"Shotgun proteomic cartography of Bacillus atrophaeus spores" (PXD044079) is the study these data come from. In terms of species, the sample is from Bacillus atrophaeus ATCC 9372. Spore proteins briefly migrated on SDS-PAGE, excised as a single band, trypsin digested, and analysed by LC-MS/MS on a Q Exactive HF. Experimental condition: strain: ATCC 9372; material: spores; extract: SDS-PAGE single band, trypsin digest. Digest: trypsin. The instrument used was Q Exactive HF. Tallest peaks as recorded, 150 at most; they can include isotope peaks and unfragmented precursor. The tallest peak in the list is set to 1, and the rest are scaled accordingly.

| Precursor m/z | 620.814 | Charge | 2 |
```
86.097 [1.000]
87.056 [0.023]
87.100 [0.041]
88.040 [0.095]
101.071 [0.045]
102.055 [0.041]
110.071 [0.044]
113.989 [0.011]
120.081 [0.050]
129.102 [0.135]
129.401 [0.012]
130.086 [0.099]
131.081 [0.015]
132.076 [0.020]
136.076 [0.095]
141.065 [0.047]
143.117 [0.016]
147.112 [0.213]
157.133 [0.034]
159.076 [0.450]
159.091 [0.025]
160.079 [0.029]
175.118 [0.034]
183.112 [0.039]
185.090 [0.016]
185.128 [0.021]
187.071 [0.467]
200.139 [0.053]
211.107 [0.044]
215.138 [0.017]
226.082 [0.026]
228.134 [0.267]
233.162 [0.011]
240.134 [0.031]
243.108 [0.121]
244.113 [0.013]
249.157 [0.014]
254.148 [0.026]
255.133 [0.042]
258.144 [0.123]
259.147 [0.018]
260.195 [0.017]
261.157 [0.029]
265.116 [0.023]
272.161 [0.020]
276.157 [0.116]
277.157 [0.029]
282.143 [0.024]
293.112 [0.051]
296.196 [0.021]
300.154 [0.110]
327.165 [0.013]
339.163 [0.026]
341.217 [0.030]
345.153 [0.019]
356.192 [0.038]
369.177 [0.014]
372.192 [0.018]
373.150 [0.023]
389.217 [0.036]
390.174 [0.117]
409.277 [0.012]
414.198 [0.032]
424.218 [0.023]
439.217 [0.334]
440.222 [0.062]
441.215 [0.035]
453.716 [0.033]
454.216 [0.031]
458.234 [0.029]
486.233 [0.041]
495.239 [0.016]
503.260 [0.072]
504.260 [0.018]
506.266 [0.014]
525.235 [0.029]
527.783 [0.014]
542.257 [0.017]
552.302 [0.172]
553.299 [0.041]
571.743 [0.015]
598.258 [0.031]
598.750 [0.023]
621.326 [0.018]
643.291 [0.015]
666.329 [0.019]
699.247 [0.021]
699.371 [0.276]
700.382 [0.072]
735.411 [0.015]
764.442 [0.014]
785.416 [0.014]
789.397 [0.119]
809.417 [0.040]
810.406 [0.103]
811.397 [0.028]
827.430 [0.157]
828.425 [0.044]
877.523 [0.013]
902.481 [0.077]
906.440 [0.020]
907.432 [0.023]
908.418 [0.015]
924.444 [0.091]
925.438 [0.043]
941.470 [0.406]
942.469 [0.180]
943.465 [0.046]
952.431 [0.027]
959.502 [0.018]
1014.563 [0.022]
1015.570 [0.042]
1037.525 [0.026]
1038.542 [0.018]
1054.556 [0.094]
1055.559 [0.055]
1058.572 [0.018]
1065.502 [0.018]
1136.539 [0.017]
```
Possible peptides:
- DALNQFLYEK, probability 99%
Modified residues: none
Formula: C57H85N13O18
Calculated monoisotopic mass: 1239.6136 Da
Matched intensity: 78%
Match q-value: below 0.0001
Source protein: Ribonuclease J (rnj, A0ABN3ZBL5)
Organism: Bacillus atrophaeus
Measured neutral mass: 1239.613 Da
Order not shown by the fragments: D1-A2
Identified fragments: 147.112 y1 | 276.157 y2 | 439.217 y3 | 552.302 y4 | 699.371 y5 | 827.430 y6 | 941.470 y7 | 1054.556 y8 | 527.783 y8(2+) | 187.071 b2 | 300.154 b3 | 414.198 b4 | 542.257 b5 | 129.102 y1-H2O | 130.086 y1-NH3 | 258.144 y2-H2O | 809.417 y6-H2O | 810.406 y6-NH3 | 924.444 y7-NH3 | 1037.525 y8-NH3 | 282.143 b3-H2O | 525.235 b5-NH3 | 88.040 a1 | 159.076 a2 | 272.161 a3 | 157.133 int AL-CO | 185.128 int AL | 200.139 int LN-CO | 228.134 int LN | 233.162 int FL-CO | 243.108 int NQ | 261.157 int FL | 265.116 int YE-CO | 293.112 int YE | 356.192 int LNQ | 389.217 int QFL | 390.174 int NQF | 503.260 int LNQF | 86.097 immonium L/I | 87.056 immonium N | 101.071 immonium Q | 102.055 immonium E | 120.081 immonium F | 136.076 immonium Y | 87.100 immonium L/I 13C | 160.079 a2 13C | 244.113 int NQ 13C | 259.147 y2-H2O 13C | 277.157 y2 13C | 440.222 y3 13C | 504.260 int LNQF 13C | 942.469 y7 13C | 943.465 y7 13C2 | 1055.559 y8 13C